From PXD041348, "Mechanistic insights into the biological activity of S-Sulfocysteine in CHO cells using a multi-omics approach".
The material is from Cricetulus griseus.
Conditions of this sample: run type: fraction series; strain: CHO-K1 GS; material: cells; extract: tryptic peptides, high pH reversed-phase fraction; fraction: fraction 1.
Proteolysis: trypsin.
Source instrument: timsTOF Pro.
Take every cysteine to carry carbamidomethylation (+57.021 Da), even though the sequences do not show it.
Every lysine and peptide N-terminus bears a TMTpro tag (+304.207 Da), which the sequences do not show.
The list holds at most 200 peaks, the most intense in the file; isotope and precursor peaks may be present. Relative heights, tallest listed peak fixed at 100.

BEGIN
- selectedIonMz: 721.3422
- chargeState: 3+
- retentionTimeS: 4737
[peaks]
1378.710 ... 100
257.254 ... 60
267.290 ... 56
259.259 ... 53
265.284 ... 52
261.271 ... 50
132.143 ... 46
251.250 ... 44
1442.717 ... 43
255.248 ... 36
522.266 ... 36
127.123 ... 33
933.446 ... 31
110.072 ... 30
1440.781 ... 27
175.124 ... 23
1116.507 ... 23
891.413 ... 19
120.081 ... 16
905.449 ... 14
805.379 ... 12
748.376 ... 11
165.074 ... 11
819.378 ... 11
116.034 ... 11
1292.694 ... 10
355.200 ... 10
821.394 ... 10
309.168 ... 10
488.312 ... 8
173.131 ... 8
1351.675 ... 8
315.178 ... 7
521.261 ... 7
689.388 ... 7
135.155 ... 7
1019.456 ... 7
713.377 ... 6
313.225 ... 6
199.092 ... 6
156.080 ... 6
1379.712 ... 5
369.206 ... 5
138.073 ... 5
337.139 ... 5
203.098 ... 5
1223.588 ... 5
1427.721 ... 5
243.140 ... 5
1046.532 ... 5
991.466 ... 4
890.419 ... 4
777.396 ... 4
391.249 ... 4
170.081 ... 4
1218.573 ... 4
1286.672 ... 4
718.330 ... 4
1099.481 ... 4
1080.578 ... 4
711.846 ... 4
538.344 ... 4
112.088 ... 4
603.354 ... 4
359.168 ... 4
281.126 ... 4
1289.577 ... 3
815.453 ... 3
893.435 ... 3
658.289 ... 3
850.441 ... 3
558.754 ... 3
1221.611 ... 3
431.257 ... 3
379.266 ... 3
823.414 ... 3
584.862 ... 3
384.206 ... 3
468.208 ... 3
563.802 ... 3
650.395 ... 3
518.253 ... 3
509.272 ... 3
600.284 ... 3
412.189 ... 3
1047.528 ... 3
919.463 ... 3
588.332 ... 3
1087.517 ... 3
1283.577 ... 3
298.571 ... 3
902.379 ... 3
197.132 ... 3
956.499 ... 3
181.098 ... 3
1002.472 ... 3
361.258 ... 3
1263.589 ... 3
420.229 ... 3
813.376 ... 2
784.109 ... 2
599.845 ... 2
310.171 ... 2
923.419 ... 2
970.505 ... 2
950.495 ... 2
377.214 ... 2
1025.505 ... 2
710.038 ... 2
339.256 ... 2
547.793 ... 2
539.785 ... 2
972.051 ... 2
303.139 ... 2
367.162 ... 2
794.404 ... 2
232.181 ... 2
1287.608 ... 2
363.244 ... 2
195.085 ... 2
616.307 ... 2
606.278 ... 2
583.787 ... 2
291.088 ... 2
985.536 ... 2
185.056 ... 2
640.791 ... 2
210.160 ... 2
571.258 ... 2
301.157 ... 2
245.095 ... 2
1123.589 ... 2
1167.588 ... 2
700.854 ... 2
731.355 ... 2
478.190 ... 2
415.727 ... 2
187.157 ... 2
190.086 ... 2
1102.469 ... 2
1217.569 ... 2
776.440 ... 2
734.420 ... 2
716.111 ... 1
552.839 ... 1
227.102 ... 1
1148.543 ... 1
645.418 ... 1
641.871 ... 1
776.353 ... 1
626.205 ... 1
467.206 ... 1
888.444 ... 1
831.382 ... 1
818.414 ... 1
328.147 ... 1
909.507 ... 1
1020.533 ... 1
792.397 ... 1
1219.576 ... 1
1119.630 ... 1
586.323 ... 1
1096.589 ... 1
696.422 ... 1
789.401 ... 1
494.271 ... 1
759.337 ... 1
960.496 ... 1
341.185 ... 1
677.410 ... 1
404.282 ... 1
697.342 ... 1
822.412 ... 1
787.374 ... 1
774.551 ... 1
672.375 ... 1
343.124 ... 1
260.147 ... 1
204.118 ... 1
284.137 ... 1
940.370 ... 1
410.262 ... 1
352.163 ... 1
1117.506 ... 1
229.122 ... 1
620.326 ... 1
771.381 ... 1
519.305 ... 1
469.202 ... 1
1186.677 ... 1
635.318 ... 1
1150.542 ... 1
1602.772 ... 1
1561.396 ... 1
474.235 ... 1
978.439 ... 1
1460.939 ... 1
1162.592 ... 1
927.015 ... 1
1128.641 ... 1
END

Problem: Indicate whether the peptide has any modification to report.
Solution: No, none to report.

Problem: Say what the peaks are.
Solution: y3 +GHR = 369.206 | y5 +SD = 571.258 | y6 +F = 718.330 | y7 +T = 819.378 | y8 +A = 890.419 | y9 +E = 1019.456 | y10 +P = 1116.507 | y10++ = 558.754 | b2 +GC = 522.266 | b4 +PE = 748.376 | b5 +G = 805.379 | b6 +Q = 933.446 | b7 +L = 1046.532 | y4-NH3 = 467.206 | y10-NH3 = 1099.481 | b5-H2O = 787.374 | a2 = 494.271 | a5 = 777.396 | a6 = 905.449 | Imm-H = 110.072 | Imm-R-NH3 = 112.088 | Imm-F = 120.081 | reporter = 127.123 | reporter = 132.143 | reporter = 135.155 | b7 iso1 = 1047.528 | y10 iso1 = 1117.506

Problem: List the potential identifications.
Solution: GCPEGQLPEATFSDGHR
Posterior probability: 99%

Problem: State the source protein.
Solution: WD repeat-containing protein 81 (Wdr81, A0A9J7GD94), residues 1443 to 1459.

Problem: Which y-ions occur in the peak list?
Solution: y3, y5, y6, y7, y8, y9 and y10.

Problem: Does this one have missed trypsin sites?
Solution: The peptide contains none.

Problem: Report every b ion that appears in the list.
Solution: b2, b4, b5, b6 and b7.